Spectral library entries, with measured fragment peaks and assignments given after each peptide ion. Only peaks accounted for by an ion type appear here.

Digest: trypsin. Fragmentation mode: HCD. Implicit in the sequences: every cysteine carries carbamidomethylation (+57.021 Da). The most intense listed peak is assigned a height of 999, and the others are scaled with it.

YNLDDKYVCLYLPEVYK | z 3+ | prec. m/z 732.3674
261.088 | 193 <b2-NH3>
278.115 | 497 <b2>
310.178 | 316 <y2>
326.170 | 266 <int PEV>
391.203 | 126 <b3>
409.248 | 198 <y3>
489.237 | 102 <int PEVY>
538.292 | 95 <y4>
635.343 | 999 <y5>
748.425 | 368 <y6>
911.483 | 322 <y7>
959.486 | 115 <y15^2+>
994.455 | 108 <b8-NH3>
1011.476 | 110 <b8>
1024.569 | 179 <y8>
1184.598 | 177 <y9>
1185.603 | 229 <y9 13C>
Reliability: 0.99